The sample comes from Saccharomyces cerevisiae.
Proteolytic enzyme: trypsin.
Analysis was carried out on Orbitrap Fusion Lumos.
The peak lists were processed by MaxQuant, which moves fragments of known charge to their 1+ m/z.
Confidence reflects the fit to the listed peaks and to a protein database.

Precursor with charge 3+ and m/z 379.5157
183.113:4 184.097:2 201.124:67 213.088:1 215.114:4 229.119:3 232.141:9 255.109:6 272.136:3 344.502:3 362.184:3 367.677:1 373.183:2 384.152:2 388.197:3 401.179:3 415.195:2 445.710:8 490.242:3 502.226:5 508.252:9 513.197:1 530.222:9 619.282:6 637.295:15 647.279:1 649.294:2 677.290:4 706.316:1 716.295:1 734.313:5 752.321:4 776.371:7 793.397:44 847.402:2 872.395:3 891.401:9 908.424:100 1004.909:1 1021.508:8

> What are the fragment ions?
mz,ion
232.141,y2
508.252,y4
637.295,y5
793.397,y6
908.424,y7
1021.508,y8
229.119,b2
215.114,y2-NH3
362.184,y3-NH3
490.242,y4-H2O
619.282,y5-H2O
776.371,y6-NH3
388.197,y6-H2O(2+)
891.401,y7-NH3
445.710,y7-H2O(2+)
201.124,a2
272.136,internal-DR
401.179,internal-DRE
415.195,internal-REE
530.222,internal-DREE

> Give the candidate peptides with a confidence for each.
DIDREEFGR
Confidence: almost certain, 99%

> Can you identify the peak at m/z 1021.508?
The peak at m/z 1021.508 is y8: the last 8 residues (IDREEFGR), charge 1+.

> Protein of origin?
ARF guanine-nucleotide exchange factor 2 (GEA2, P39993), residues 538 to 546.

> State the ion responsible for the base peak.
The signal at m/z 908.424 corresponds to y7, namely the last 7 residues (DREEFGR), charge 1+.